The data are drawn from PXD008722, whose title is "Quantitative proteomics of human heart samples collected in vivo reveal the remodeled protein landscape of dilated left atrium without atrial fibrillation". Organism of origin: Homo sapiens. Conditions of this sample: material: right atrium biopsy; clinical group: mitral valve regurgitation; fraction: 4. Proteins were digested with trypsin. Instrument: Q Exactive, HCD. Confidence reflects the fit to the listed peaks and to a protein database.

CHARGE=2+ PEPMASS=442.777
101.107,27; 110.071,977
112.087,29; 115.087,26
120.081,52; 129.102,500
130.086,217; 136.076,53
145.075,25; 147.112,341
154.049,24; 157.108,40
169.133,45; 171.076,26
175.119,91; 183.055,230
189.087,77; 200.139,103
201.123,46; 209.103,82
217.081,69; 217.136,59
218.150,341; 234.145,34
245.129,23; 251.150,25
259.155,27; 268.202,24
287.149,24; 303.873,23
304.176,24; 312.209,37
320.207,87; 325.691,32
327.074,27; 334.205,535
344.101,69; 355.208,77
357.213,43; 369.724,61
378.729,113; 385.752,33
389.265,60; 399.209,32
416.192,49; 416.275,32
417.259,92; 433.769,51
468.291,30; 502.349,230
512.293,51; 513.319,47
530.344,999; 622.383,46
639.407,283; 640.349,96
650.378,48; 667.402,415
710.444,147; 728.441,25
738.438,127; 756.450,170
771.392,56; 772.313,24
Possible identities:
1. RFILHAK (secure)
Mods: none; Calculated monoisotopic mass: 883.5392 Da; Matched intensity: 76%; Backbone bonds with an ion: 6 of 6; Taxon: Homo sapiens
Fragment matches: 101.107: imm(K), 110.071: imm(H), 112.087: imm(R-NH3), 120.081: imm(F), 129.102: y(1)-H2O+, 130.086: y(1)-NH3+, 147.112: y(1)+, 200.139: y(2)-H2O+, 201.123: y(2)-NH3+, 209.103: int HA, 218.150: y(2)+, 251.150: int LH, 287.149: b(2)-NH3+, 304.176: b(2)+, 325.691: b(5)-NH3++, 334.205: b(5)++, 355.208: y(3)+, 369.724: b(6)++, 389.265: a(3)+, 417.259: b(3)+, 433.769: prec-H2O++, 468.291: y(4)+, 502.349: a(4)+, 513.319: b(4)-NH3+, 530.344: b(4)+, 639.407: a(5)+, 650.378: b(5)-NH3+, 667.402: b(5)+, 710.444: a(6)+, 728.441: y(6)+, 738.438: b(6)+